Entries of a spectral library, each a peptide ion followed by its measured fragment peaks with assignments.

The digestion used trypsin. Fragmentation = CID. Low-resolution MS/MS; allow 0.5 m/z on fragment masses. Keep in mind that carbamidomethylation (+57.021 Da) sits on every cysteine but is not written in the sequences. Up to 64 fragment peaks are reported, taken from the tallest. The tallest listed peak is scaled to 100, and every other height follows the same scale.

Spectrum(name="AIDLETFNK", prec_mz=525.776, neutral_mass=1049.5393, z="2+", mz=[157.18, 175.13, 185.13, 186.14, 201.20, 229.16, 235.18, 249.18, 256.16, 261.24, 263.20, 277.19, 288.34, 289.32, 300.20, 333.30, 345.30, 373.27, 374.24, 385.33, 443.35, 444.27, 445.46, 446.36, 532.30, 533.29, 542.25, 545.32, 546.32, 547.33, 548.36, 549.31, 588.30, 620.37, 621.36, 638.33, 639.42, 643.28, 645.43, 646.44, 659.42, 673.45, 674.45, 675.44, 676.44, 677.43, 678.38, 751.45, 763.57, 772.35, 774.43, 775.47, 788.41, 790.40, 848.47, 866.44, 867.41, 874.46, 887.54, 890.53, 891.49, 903.52, 904.50, 905.42], i=[7, 2, 9, 3, 2, 3, 3, 12, 2, 4, 2, 16, 4, 2, 17, 5, 4, 4, 2, 7, 3, 4, 2, 2, 11, 2, 5, 3, 5, 5, 3, 5, 4, 4, 3, 31, 3, 5, 13, 2, 4, 2, 4, 7, 7, 8, 2, 19, 2, 2, 43, 8, 9, 2, 6, 100, 11, 2, 2, 2, 2, 3, 4, 2], annotation=["a2", "", "b2", "", "", "", "", "", "", "y2", "", "", "", "", "b3", "", "", "", "", "", "", "", "", "", "", "", "b5", "", "", "", "", "", "", "y5-H2O", "", "y5", "y5 iso1", "b6", "", "", "", "", "", "", "", "", "", "y6", "", "b7-H2O", "", "", "", "b7", "y7-H2O", "y7", "y7 iso1", "", "b8-NH3", "", "", "", "b8", "b8 iso1"])
Probability correct: 0.99